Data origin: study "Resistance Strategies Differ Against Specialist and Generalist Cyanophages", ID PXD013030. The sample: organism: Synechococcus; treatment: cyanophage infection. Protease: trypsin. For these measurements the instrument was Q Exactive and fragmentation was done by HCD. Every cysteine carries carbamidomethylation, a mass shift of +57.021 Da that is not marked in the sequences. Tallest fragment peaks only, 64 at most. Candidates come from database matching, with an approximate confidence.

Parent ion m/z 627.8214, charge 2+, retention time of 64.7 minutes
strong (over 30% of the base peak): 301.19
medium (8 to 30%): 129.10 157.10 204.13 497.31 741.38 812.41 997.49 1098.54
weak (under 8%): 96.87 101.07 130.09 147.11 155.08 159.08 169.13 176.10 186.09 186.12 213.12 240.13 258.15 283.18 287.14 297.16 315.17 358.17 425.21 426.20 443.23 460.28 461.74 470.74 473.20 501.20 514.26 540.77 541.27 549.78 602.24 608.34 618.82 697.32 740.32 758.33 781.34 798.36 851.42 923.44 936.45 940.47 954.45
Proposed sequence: GVTGQADEPVPGK
Confidence: almost certain, 99%
Other contenders: none close
Formula: C53H87N15O20
Mass error: +2.4 ppm
Explained intensity: 91%
Bond coverage: 9 of 12
Order not shown by the fragments: G1-V2, D7-E8, P9-V10
Labelled peaks: 101.07 = immonium Q | 129.10 = a2 | 130.09 = y1-NH3 | 147.11 = y1 | 155.08 = PG internal | 157.10 = b2 | 159.08 = TG internal | 186.09 = GQ internal | 186.12 = y2-H2O | 204.13 = y2 | 240.13 = b3-H2O | 258.15 = b3 | 283.18 = y3-H2O | 287.14 = TGQ internal | 297.16 = b4-H2O | 301.19 = y3 | 315.17 = b4 | 358.17 = TGQA internal | 425.21 = b5-H2O | 426.20 = b5-NH3 | 443.23 = b5 | 461.74 = y9-H2O++ | 470.74 = y9++ | 497.31 = y5 | 514.26 = b6 | 540.77 = y11-H2O++ | 541.27 = y11-NH3++ | 549.78 = y11++ | 608.34 = y6-H2O | 618.82 = p-H2O++ | 740.32 = b8-H2O | 741.38 = y7 | 758.33 = b8 | 812.41 = y8 | 923.44 = y9-NH3 | 936.45 = b10-H2O | 940.47 = y9 | 954.45 = b10 | 997.49 = y10 | 1098.54 = y11